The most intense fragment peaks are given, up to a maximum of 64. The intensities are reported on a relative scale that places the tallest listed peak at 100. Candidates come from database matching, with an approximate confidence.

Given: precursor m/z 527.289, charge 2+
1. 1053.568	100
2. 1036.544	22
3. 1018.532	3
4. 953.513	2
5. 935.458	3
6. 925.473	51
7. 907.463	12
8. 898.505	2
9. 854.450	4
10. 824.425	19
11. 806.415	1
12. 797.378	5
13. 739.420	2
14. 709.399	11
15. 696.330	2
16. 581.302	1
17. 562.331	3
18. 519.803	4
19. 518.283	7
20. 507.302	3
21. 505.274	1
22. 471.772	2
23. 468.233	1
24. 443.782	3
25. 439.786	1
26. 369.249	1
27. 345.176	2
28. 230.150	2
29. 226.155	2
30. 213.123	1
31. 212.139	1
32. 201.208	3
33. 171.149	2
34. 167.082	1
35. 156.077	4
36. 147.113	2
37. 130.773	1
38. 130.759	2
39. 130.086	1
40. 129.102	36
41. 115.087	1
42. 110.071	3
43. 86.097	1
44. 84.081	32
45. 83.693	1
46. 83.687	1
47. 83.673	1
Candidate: KTDFTRTGK
Match confidence: 0.99
Competing matches: none in contention
Mods: none; Formula: C45H76N14O15; Share of listed intensity explained: 77%; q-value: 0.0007; Source protein: Phosphatidylinositol-3-phosphatase SAC1 (SACM1L, Q9NTJ5); Location: 456-464
Explained peaks:
1053.568 precursor
925.473 y8
129.102 y1-H2O
84.081 imm K-NH3
824.425 y7
907.463 b8
709.399 y6
518.283 precursor-H2O(2+)
562.331 y5
345.176 b3
230.150 b2
147.113 y1
212.139 b2-H2O
213.123 b2-NH3
130.086 y1-NH3
806.415 y7-H2O

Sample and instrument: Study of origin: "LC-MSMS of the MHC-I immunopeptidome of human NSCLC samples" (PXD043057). The sample was obtained from Homo sapiens. Experimental condition: material: lung tumor tissue; clinical group: non-small cell lung carcinoma; extract: MHC class I immunoprecipitation (W6/32), eluted peptides. Protease: none. What were the spectra measured on? orbitrap.